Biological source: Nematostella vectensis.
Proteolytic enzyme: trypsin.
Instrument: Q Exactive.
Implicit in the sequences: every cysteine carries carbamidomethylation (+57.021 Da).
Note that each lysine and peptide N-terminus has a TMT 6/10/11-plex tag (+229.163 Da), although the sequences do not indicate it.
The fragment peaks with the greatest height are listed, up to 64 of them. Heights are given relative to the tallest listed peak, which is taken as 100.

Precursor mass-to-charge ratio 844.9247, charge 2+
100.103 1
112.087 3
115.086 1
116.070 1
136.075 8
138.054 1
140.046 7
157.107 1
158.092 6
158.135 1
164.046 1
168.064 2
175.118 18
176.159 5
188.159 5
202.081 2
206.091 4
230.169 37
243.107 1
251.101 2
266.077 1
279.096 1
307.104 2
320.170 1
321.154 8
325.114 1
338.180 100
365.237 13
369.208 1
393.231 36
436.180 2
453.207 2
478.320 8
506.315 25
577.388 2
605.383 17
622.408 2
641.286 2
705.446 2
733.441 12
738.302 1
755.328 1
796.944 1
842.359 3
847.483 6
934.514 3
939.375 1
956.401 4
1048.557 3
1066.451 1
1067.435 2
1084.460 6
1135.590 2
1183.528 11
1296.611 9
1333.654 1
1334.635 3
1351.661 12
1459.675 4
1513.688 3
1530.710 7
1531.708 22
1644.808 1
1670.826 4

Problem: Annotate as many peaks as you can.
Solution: 112.087 imm R-NH3; 136.075 imm Y; 157.107 y1-H2O+; 158.092 y1-NH3+; 175.118 y1+; 202.081 NS internal; 230.169 tag ion; 243.107 QN internal; 251.101 DY-CO internal; 279.096 DY internal; 320.170 y2-H2O+; 321.154 y2-NH3+; 338.180 y2+; 365.237 a1+; 393.231 b1+; 436.180 y3-NH3+; 453.207 y3+; 478.320 a2+; 506.315 b2+; 577.388 a3+; 605.383 b3+; 641.286 y5+; 705.446 a4+; 733.441 b4+; 738.302 y6-NH3+; 755.328 y6+; 842.359 y7+; 847.483 b5+; 934.514 b6+; 939.375 y8-NH3+; 956.401 y8+; 1048.557 b7+; 1066.451 y9-H2O+; 1067.435 y9-NH3+; 1084.460 y9+; 1135.590 b8+; 1183.528 y10+; 1296.611 y11+; 1333.654 b10-H2O+; 1334.635 b10-NH3+; 1351.661 b10+

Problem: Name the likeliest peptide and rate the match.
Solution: YIVQNSNSTDYR
Reliability: high, 99%

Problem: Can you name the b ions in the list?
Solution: b1, b2, b3, b4, b5, b6, b7, b8 and b10.

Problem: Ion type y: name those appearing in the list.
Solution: y1, y2, y3, y5, y6, y7, y8, y9, y10 and y11.

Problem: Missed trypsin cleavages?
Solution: None were missed.